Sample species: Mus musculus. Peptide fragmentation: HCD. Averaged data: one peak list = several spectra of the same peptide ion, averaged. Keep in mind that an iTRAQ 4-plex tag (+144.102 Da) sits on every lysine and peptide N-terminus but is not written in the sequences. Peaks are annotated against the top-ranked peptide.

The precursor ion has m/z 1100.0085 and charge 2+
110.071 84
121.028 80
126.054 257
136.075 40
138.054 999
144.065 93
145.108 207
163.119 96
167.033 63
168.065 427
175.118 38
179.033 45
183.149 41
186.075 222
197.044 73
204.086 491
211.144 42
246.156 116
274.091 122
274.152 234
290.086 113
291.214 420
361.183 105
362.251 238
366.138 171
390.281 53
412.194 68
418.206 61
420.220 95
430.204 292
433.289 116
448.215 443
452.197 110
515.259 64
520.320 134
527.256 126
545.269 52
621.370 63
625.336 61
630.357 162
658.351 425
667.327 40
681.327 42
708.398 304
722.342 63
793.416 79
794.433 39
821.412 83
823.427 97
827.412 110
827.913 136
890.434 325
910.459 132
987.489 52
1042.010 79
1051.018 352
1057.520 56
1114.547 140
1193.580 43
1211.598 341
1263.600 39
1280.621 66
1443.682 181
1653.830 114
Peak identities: 291.214 is y1 +K, 362.251 is y2 +A, 433.289 is y3 +A, 520.320 is y4 +S, 621.370 is y5 +T, 708.398 is y6 +S, 823.427 is y7 +D, 910.459 is y8 +S, 1057.520 is y9 +F, 1114.547 is y10 +G, 1211.598 is y11 +P, 274.152 is b1 +E, 361.183 is b2 +S, 448.215 is b3 +S, 545.269 is b4 +P, 658.351 is b5 +L, 821.412 is b6 +Y, 1193.580 is y11-H2O, 1280.621 is y12-H3PO4, 1443.682 is y13-H3PO4, 722.342 is y13-H3PO4 2+, 1653.830 is y15-H3PO4, 827.412 is y15-H3PO4 2+, 430.204 is b3-H2O, 527.256 is b4-H2O, 890.434 is b7-H3PO4, 987.489 is b8-H3PO4, 246.156 is a1, 420.220 is a3, 630.357 is a5, 793.416 is a6, 1051.018 is prec-H3PO4 2+, 183.149 is PL-CO internal, 211.144 is PL internal, 136.075 is imm(Y), 145.108 is whole tag, 794.433 is a6 isotope, 827.913 is y15-H3PO4 2+ isotope
Putative IDs:
#1 ESSPLYS[Phospho]PGFSDSTSAAK - firm
Theoretical neutral mass: 2198.0024 Da; Matched intensity: 60%; Cleavages seen: 17 of 17; Source protein: Microtubule-associated protein 1B (Map1b, P14873); Residues the ladder does not order: none